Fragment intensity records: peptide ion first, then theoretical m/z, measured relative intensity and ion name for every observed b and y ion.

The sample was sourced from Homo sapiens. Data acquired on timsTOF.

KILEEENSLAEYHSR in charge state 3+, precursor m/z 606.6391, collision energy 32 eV
281.640	79	y4++
355.270	43	b3
399.210	100	y3
528.782	69	b9++
562.273	39	y4
613.356	29	b5
691.316	28	y5
762.353	68	y6
788.866	50	y13++
845.408	68	y14++
856.441	43	b7
875.437	44	y7
943.473	45	b8
962.469	33	y8
1056.557	29	b9
1076.512	57	y9
1334.597	61	y11

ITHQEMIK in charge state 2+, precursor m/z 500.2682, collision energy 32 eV
352.198	34	b3
391.237	44	y3
480.257	70	b4
520.280	43	y4
609.299	48	b5
648.339	48	y5
740.340	76	b6
785.397	84	y6
886.445	100	y7

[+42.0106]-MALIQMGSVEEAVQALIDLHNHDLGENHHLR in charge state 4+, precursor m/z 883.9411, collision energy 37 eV
245.095	51	b2
358.180	74	b3
471.264	63	b4
599.322	30	b5
614.302	71	y10++
676.364	20	y5
730.363	100	b6
739.853	80	y12++
787.384	55	b7
796.395	38	y13++
853.909	40	y14++
862.428	52	y7
910.451	59	y15++
966.993	55	y16++
973.485	70	b9
1002.512	16	y17++
1102.527	49	b10
1116.075	52	y19++
1151.594	57	y20++
1216.115	9	y21++
1280.636	47	y22++
1302.607	27	b12
1591.784	7	y13

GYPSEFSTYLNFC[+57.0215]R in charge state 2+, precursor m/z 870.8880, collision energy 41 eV
318.145	33	b3
335.150	47	y2
405.177	34	b4
482.218	48	y3
534.219	92	b5
596.261	100	y4
681.288	47	b6
709.345	52	y5
768.320	55	b7
869.368	39	b8
872.408	6	y6
973.456	41	y7
1060.488	50	y8
1145.515	7	b10
1207.556	27	y9
1336.599	36	y10
1423.631	43	y11

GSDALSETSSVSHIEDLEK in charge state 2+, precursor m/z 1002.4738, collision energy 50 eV
260.088	54	b3
276.155	44	y2
331.125	26	b4
389.239	42	y3
444.209	45	b5
504.266	28	y4
531.241	100	b6
633.309	5	y5
660.284	18	b7
746.393	6	y6
761.331	27	b8
848.363	19	b9
883.452	34	y7
970.484	29	y8
1069.552	28	y9
1243.616	16	y11
1344.664	27	y12
1473.707	7	y13
1500.681	23	b15
1560.739	12	y14
1673.823	13	y15

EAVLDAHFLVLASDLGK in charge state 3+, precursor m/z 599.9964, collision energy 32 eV
317.218	82	y3
519.277	58	y5
528.266	54	b5
590.314	73	y6
600.343	82	y11++
635.861	51	y12++
693.375	100	y13++
703.398	31	y7
749.917	71	y14++
799.451	42	y15++
802.467	35	y8
915.551	54	y9